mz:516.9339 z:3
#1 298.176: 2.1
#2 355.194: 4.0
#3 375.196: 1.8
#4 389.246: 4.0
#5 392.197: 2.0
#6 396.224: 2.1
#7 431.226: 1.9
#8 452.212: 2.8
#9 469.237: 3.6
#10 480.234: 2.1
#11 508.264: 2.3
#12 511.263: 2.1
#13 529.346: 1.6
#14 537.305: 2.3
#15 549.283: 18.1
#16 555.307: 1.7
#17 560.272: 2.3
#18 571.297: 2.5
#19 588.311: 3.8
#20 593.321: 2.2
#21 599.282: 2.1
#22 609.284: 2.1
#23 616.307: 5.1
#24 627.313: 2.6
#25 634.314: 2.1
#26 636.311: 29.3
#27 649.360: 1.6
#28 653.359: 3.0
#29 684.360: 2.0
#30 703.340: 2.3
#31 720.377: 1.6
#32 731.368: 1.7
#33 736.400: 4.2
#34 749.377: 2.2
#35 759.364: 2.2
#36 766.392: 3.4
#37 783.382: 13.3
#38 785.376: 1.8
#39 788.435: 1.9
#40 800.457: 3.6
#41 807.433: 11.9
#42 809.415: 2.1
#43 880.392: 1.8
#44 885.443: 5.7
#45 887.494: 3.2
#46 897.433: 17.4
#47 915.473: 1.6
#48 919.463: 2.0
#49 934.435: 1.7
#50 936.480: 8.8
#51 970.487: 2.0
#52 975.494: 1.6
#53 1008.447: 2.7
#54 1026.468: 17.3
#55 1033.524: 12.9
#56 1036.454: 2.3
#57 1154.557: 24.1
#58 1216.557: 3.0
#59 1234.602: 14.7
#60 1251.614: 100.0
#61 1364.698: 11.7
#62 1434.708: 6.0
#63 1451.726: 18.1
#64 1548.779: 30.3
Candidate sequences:
* PSIPKENFSC[Carbamidomethyl]LTR (firm, 99%)
Mods: carbamidomethylation on C10
Formula: C67H109N19O21S
Calculated monoisotopic mass: 1547.7766 Da
Precursor error: +2.1 ppm
Backbone bonds with an ion: 10 of 12
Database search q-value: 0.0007
Taxon: Mus musculus
Order not shown by the fragments: L11-R13
Identified fragments: {"298.176": "b3", "375.196": "b7-NH3²⁺", "389.246": "y3", "392.197": "y6²⁺", "469.237": "int. PKEN", "511.263": "precursor-NH3³⁺", "549.283": "y4", "616.307": "int. PKENF", "636.311": "y5", "703.340": "int. PKENFS", "749.377": "b7-NH3", "783.382": "y6", "880.392": "y7-NH3", "897.433": "y7", "1008.447": "y8-H2O", "1026.468": "y8", "1154.557": "y9", "1234.602": "y10-NH3", "1251.614": "y10", "1364.698": "y11", "1434.708": "y12-NH3", "1451.726": "y12", "1548.779": "precursor"}

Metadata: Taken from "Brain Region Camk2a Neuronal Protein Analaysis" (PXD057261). Sample: Mus musculus. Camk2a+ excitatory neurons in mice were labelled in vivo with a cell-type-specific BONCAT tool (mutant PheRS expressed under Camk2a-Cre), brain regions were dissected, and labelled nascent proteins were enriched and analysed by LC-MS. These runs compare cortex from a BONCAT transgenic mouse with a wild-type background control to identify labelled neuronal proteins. Digestion: trypsin. The instrument was timsTOF Pro.